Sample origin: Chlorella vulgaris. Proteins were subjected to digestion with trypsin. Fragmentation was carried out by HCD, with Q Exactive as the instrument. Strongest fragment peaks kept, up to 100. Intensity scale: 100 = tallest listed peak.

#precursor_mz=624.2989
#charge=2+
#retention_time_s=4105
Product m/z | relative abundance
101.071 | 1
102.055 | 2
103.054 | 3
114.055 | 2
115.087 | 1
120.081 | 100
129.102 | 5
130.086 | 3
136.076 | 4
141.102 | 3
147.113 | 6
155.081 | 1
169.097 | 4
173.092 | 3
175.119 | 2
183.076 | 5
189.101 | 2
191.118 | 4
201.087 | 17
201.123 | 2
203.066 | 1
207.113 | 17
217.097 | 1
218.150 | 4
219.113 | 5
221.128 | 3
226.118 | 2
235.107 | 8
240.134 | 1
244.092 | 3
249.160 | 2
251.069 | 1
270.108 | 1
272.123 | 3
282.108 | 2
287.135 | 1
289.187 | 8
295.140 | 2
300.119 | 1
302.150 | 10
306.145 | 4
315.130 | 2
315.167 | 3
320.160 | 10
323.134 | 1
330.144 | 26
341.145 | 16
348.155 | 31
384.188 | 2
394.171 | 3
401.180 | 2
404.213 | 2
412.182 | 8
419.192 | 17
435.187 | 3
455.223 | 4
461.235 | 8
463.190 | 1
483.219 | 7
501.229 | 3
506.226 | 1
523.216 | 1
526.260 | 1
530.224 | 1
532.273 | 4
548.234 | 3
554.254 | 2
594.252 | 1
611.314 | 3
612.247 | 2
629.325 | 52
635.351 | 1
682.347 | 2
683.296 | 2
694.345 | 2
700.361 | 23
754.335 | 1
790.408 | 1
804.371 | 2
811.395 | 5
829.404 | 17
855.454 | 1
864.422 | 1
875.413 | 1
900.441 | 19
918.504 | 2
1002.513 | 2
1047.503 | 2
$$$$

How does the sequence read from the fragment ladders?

Precursor record: m/z 624.2989 | charge 2+ | neutral mass 1246.583 Da.

y fragments, read from the C-terminus, starting with one water and one proton (19.018):
y1 147.113: +128.095 = K
y2 218.150: +71.037 = A
y3 289.187: +71.037 = A
y4 404.213: +115.026 = D
y5 461.235: +57.022 = G
y6 532.273: +71.038 = A
y7 629.325: +97.052 = P
y8 700.361: +71.036 = A
y9 829.404: +129.043 = E
y10 900.441: +71.037 = A
y11 1047.503: +147.062 = F
Last y ion to whole peptide (MH+): 200.09 = a gap that may be A + E (this step gives no order)

b ladder (N-terminus first), start = proton (1.007):
b1 114.055: +113.048 = A with the terminal +42.01
b2 201.087: +87.032 = S
b3 348.155: +147.068 = F
b4 419.192: +71.037 = A
b5 548.234: +129.042 = E

So the match is [+42.0106]-ASFAEAPAGDAAK, and its mass works out to 1246.583 Da.

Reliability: 99%
Interpreted peaks: Imm-E 102.055; b1+ 114.055; Imm-F 120.081; y1-H2O+ 129.102; y1-NH3+ 130.086; internal-AP-CO 141.102; y1+ 147.113; internal-AP 169.097; a2+ 173.092; b2-H2O+ 183.076; internal-FA-CO 191.118; b2+ 201.087; y2-NH3+ 201.123; internal-SF-CO 207.113; internal-SF-H2O 217.097; y2+ 218.150; internal-FA 219.113; internal-PAG 226.118; internal-SF 235.107; internal-APA 240.134; internal-AGD 244.092; internal-AEA 272.123; y3+ 289.187; internal-SFA 306.145; internal-AGDA 315.130; y7++ 315.167; a3+ 320.160; b3-H2O+ 330.144; internal-PAGD 341.145; b3+ 348.155; b4-H2O+ 401.180; y4+ 404.213; internal-PAGDA 412.182; b4+ 419.192; internal-SFAE 435.187; y5+ 461.235; internal-PAGDAA 483.219; b5-H2O+ 530.224; y6+ 532.273; b5+ 548.234; y7-H2O+ 611.314; y7+ 629.325; y8-H2O+ 682.347; y8+ 700.361; y9-H2O+ 811.395; y9+ 829.404; y10+ 900.441; y11+ 1047.503